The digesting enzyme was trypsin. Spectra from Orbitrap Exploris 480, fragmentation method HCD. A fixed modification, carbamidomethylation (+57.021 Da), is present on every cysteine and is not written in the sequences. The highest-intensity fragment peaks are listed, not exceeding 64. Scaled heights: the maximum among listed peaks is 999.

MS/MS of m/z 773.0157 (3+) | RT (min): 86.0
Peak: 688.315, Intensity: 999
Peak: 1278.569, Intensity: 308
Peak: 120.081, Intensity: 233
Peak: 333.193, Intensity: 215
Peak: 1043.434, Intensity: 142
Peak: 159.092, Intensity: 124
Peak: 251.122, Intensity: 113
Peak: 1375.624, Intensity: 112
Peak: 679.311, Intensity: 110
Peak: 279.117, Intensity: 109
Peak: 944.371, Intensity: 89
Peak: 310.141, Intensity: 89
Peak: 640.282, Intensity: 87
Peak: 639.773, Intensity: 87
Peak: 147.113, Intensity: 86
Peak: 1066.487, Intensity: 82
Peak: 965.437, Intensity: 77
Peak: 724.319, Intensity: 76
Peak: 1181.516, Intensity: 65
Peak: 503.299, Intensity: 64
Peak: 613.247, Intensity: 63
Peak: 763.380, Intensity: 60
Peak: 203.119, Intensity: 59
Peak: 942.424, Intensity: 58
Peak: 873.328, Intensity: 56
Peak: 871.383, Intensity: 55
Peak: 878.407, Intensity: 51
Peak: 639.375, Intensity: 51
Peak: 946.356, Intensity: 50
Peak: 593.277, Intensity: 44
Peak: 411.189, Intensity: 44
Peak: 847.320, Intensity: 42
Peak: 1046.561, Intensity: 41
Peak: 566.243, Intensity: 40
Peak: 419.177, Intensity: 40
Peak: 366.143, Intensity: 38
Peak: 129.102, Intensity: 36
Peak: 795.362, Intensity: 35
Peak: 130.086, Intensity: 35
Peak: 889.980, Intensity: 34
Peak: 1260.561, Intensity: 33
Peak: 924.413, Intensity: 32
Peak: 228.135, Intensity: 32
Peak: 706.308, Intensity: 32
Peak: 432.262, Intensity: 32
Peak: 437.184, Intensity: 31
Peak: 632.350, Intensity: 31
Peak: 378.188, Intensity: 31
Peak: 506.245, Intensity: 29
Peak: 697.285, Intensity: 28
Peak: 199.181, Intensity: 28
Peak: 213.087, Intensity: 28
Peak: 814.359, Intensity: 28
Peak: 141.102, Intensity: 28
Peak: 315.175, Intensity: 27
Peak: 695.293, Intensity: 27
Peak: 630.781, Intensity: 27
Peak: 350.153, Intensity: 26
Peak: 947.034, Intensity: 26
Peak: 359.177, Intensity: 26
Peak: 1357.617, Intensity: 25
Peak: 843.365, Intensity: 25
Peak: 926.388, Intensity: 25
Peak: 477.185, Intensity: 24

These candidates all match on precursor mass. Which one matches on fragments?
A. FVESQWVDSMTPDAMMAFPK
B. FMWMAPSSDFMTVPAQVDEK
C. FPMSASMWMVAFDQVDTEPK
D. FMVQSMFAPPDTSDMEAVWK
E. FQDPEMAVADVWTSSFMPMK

The answer is D, FMVQSMFAPPDTSDMEAVWK. Matched ions (b and y): 1 for A, 2 for B, 1 for C, 19 for D and 2 for E.

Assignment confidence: 99%
Identified fragments: 688.32 y12++, 1278.57 y11, 120.08 imm(F), 333.19 y2, 159.09 imm(W), 251.12 a2, 1375.62 y12, 679.31 y12-H2O++, 279.12 b2, 310.14 internal PPD, 147.11 y1, 1066.49 y9, 965.44 y8, 724.32 b6, 1181.52 y10, 503.30 y4, 613.25 internal PPDTSD, 763.38 y6, 942.42 b8, 871.38 b7, 878.41 y7, 593.28 b5, 411.19 internal PPDT, 129.10 y1-H2O, 130.09 y1-NH3, 1260.56 y11-H2O, 924.41 b8-H2O, 228.14 internal VQ, 706.31 b6-H2O, 432.26 y3, 437.18 internal SMFA, 378.19 b3, 506.25 b4, 213.09 internal PD, 630.78 y11-H2O++, 350.15 internal MFA, 359.18 internal MVQ, 1357.62 y12-H2O